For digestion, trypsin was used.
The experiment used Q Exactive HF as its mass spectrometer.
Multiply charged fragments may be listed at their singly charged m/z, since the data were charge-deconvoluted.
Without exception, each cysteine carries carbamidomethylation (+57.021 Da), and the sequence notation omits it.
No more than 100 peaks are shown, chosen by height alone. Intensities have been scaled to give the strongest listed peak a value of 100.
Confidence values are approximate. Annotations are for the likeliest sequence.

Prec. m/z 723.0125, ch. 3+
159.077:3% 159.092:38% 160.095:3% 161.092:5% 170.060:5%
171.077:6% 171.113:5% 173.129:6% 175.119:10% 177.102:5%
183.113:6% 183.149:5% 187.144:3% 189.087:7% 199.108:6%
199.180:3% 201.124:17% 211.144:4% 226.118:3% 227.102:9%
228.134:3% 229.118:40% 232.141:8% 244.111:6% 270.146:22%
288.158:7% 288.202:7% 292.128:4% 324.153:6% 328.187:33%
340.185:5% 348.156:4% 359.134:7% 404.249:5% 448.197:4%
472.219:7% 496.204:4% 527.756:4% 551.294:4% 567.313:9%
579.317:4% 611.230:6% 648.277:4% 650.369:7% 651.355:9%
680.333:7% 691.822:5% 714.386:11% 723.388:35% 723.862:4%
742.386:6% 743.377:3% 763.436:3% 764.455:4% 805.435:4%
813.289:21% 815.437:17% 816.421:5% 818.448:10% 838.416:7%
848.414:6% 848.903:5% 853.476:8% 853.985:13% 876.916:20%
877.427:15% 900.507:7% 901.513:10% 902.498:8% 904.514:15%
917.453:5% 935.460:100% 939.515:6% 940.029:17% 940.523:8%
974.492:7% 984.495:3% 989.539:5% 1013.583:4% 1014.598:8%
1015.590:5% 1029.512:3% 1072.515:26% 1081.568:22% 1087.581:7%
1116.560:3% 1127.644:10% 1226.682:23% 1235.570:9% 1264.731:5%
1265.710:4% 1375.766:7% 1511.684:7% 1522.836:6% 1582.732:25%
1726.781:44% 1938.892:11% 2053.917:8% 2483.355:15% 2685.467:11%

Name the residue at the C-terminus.
The residue is arginine (R).

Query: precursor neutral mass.
Subtract 1.00728 from the m/z and multiply the result by 3: 2166.016 Da.

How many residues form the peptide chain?
Its length is 18 residues.

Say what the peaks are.
159.092 → imm W
160.095 → imm W M+1
175.119 → y(1)
201.124 → a(2)
229.118 → b(2)
348.156 → int(AEF)
359.134 → int(DWG)
448.197 → int(FYH)
472.219 → b(4)
527.756 → y(9)-H2O^2
551.294 → y(4)
680.333 → y(5)
691.822 → y(11)^2
838.416 → y(7)
848.414 → y(14)^2
876.916 → y(15)^2
917.453 → y(8)-H2O
935.460 → y(8)
1072.515 → y(9)
1235.570 → y(10)
1511.684 → y(12)
1582.732 → y(13)
1938.892 → y(16)
2053.917 → y(17)

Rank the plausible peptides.
IDWGLAEFYHPGTEYNVR (confidence 99%)

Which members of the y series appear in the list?
y1, y4, y5, y7, y8, y9, y10, y11, y12, y13, y14, y15, y16 and y17.